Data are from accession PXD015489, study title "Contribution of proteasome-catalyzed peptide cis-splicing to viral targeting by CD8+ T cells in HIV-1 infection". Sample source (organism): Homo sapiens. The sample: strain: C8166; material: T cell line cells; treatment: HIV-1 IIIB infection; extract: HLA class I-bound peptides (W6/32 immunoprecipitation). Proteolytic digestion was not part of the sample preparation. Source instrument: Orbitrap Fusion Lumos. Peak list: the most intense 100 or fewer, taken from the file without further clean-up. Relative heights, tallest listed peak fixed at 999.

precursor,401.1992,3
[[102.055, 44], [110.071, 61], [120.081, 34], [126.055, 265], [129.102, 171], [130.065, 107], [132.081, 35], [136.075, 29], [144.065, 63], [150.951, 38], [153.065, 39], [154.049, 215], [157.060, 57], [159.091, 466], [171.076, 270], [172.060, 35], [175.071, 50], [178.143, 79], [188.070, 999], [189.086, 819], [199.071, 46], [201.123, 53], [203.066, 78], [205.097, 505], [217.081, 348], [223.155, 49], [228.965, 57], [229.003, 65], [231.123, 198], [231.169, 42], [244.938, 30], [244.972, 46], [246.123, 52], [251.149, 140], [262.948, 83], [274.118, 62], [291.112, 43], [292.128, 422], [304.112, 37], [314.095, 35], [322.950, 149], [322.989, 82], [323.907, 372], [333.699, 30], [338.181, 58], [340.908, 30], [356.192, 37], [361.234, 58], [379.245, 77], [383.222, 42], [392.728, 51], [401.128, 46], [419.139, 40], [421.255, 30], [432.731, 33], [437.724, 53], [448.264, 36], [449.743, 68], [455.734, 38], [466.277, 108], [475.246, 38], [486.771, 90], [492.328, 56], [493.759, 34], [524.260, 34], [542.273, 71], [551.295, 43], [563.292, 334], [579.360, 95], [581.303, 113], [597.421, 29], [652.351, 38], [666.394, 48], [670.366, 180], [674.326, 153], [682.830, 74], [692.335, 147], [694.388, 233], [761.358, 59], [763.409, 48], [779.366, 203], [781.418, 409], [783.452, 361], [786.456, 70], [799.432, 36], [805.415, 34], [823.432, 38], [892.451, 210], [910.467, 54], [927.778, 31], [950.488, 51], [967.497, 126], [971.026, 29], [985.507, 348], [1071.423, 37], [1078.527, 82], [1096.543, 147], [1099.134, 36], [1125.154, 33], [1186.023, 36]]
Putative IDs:
1. SESDLKHLSW - very high
Formula: C53H80N14O18
Theoretical neutral mass: 1200.5775 Da
Error: -1.4 ppm
Matched intensity: 42%
Observed mass: 1200.576 Da
Marked peaks: a2 at 189.086 | y1 at 205.097 | W immonium at 159.091 | y2 at 292.128 | y6 at 783.452 | b2 at 217.081 | y8 at 985.507 | b8-H2O at 892.451 | b7-H2O at 779.366 | y5 at 670.366 | y9-H2O at 1096.543 | y8-H2O at 967.497 | int KHLS at 466.277 | int LKH at 379.245 | y4 at 542.273 | y7 2+ at 449.743 | y2-H2O at 274.118 | H immonium at 110.071 | int HLS at 338.181 | int LKHL at 492.328 | b8 at 910.467 | b2-H2O at 199.071 | E immonium at 102.055 | y6-H2O 2+ at 383.222 | b4 at 419.139 | b8 2+ at 455.734 | y5-H2O at 652.351 | b3 at 304.112 | y4-H2O at 524.260